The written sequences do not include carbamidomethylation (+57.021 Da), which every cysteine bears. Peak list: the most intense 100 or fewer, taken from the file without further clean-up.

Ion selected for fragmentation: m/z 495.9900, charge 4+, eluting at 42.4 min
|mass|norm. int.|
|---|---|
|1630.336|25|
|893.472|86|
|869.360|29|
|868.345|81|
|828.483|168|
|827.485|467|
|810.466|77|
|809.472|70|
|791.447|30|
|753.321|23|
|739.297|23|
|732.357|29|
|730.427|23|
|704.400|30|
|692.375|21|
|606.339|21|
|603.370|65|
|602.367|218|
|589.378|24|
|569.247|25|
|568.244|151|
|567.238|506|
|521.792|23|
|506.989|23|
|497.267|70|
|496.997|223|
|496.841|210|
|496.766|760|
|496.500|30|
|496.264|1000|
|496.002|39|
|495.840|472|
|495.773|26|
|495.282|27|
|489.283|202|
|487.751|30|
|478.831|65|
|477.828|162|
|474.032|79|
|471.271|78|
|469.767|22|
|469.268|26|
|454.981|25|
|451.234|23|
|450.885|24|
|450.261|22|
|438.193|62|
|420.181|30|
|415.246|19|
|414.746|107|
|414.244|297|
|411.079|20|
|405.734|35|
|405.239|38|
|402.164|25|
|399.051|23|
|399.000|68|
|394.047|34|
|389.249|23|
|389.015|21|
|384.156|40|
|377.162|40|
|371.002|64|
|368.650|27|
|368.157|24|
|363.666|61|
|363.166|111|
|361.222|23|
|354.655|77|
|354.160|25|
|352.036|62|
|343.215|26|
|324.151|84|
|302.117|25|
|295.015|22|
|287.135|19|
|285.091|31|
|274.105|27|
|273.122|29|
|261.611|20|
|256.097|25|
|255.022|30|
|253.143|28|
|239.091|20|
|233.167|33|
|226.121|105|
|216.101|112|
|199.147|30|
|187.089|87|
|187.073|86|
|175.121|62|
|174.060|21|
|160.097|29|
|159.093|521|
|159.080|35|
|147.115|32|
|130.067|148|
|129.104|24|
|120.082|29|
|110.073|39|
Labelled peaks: y1 +R = 175.121; y3 +SV = 361.222; y4 +Q = 489.283; y5 +L = 602.367; y6 +Q = 730.427; y7 +P = 827.485; y7 2+ = 414.244; y9 2+ +SQ = 521.792; b2 +HW = 324.151; b3 +N = 438.193; b4 +E = 567.238; b5 +W = 753.321; b5 2+ = 377.162; b6 +D = 868.345; y3-H2O = 343.215; y4-H2O = 471.271; y7-H2O = 809.472; y7-NH3 = 810.466; y7-H2O 2+ = 405.239; y7-NH3 2+ = 405.734; y8-H2O 2+ = 469.268; b3-H2O = 420.181; b5-H2O 2+ = 368.157; b5-NH3 2+ = 368.650; int(AS) = 159.080; int(DA) = 187.073; int(SQ) = 216.101; int(QP) = 226.121; int(DAS-H2O) = 256.097; int(DAS) = 274.105; int(WD) = 302.117; int(DASQ) = 402.164; Imm-H = 110.073; Imm-W = 159.093; Imm-W isotope = 160.097; y7 2+ isotope = 414.746; y7 2+ 2nd isotope = 415.246; y8-H2O 2+ isotope = 469.767; b4 isotope = 568.244; b4 2nd isotope = 569.247; y5 isotope = 603.370; y7 isotope = 828.483
Candidates, best first:
1. HWNEWDASQPQLQSVR	confident
Modifications: none
Chemical formula: C87H125N27O27
Theoretical neutral mass: 1979.9238 Da
Error: +3.6 ppm
Intensity explained: 46%
Bond coverage: 12 of 15
Species: Homo sapiens
Neutral mass: 1979.931 Da
Order taken from the database: H1-W2, S8-Q9, S14-V15

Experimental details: Organism(s): Homo sapiens. Enzymatic digestion was performed using trypsin. Acquired with HCD fragmentation.